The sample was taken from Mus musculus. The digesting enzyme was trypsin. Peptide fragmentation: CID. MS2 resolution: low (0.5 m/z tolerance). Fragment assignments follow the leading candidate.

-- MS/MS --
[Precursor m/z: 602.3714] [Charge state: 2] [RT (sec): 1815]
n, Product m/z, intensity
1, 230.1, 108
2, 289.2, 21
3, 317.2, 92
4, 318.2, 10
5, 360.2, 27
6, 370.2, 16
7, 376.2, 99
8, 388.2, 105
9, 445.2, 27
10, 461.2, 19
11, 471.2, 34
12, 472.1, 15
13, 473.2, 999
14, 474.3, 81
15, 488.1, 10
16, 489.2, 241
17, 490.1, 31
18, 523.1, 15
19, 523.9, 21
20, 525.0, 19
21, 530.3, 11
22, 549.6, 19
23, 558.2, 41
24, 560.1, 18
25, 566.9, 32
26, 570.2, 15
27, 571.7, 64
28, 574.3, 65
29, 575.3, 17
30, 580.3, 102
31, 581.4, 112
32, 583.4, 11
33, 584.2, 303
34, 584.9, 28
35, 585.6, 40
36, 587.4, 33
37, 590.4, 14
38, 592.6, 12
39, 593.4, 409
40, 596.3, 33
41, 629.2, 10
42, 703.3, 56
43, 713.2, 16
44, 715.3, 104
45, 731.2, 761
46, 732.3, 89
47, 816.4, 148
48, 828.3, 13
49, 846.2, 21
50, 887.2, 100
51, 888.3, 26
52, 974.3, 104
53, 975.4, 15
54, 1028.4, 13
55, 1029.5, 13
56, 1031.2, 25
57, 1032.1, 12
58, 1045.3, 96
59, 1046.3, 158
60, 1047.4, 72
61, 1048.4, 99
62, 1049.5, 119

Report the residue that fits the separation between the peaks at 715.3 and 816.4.
A residue mass of 101.0, that of threonine (T), matches the observed gap of 101.1.

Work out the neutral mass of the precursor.
1202.728 Da. Working: subtract the proton mass 1.00728 from the m/z, then multiply by 2.

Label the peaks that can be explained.
- 473.2: y(2)
- 731.2: b(5)
- 593.4: precursor-H2O^2+
- 584.2: b(4)-H2O or y(3)-H2O
- 489.2: b(3)
- 816.4: y(5)
- 388.2: b(2)
- 715.3: y(4)
- 376.2: y(1)
- 317.2: b(1)
- 732.3: b(5) isotope
- 474.3: y(2) isotope
- 574.3: a(4)
- 703.3: a(5)
- 471.2: b(3)-H2O
- 490.1: b(3) isotope
- 360.2: a(2)
- 289.2: a(1)

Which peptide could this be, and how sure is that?
1. (+229.16)-SATIEPK(+229.16)	0.90

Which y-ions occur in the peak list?
y1, y2, y4 and y5.